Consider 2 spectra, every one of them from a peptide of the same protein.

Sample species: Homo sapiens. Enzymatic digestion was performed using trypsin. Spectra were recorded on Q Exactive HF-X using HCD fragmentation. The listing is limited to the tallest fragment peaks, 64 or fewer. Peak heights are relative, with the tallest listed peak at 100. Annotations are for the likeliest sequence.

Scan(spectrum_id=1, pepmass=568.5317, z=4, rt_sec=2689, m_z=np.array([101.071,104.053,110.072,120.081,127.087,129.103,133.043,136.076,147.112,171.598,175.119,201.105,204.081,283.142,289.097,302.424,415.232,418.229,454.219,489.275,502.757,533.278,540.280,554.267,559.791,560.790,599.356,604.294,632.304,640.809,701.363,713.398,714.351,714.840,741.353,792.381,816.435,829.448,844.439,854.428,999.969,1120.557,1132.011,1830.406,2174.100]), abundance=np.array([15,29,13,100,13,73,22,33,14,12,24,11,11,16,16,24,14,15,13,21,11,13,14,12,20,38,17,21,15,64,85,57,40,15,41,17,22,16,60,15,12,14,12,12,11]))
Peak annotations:
120.081: imm. F
701.363: y6
640.809: y11^2
844.439: b7
713.398: b6
714.351: y12^2
560.790: y10^2
136.076: imm. Y
104.053: imm. M
175.119: y1
133.043: imm. C(cam)
604.294: y5
489.275: y4
599.356: b5
829.448: y7
289.097: internal-C[+57.0215]AG
632.304: y11-NH3^2
415.232: y7^2
1120.557: y10
127.087: b2-NH3^2
Suggested sequence: IRITDNMFC[+57.0215]AGYKPDEGKR, 99%

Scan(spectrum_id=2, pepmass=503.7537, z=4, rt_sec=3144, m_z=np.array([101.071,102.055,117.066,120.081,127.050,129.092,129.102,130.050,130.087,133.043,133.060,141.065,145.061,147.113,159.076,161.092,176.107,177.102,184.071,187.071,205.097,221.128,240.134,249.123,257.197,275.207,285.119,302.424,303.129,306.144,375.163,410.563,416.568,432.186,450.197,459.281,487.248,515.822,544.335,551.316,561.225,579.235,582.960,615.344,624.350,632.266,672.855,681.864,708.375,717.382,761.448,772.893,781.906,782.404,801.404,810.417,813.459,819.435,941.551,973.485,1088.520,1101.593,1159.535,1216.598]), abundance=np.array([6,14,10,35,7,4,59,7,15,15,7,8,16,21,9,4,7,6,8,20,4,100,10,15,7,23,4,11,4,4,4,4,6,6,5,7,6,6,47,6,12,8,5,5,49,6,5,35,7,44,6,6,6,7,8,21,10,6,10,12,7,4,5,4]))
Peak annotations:
221.128: a2
129.102: y1-H2O
624.350: y10^2
544.335: y9^2
717.382: y12^2
120.081: imm. F
681.864: y11^2
275.207: y2
147.113: y1
810.417: y14^2
187.071: internal-GE
145.061: internal-GS
130.087: y1-NH3
133.043: imm. C(cam)
249.123: b2
102.055: imm. E
561.225: b6-H2O
117.066: internal-GS-CO
159.076: internal-GE-CO
801.404: y14-H2O^2
579.235: b6
708.375: y12-H2O^2
782.404: y13^2 13C
257.197: y2-H2O
127.050: internal-GS-H2O
459.281: y7^2
432.186: b5-H2O
551.316: y4
781.906: y13^2
515.822: y8^2
416.568: y10^3
177.102: internal-FG-CO
632.266: b7-H2O
761.448: y6
772.893: y13-H2O^2
672.855: y11-H2O^2
615.344: y10-H2O^2
450.197: b5
205.097: internal-FG
306.144: b3
375.163: b4-H2O
Suggested sequence: TFGSGEADC[+57.0215]GLRPLFEKK, 99%

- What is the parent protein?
  Prothrombin (F2, P00734).

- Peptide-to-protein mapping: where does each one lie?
  TFGSGEADCGLRPLFEKK (328-345), IRITDNMFCAGYKPDEGKR (542-560).

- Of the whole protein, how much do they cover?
  6% of the protein: 37 of 622 residues.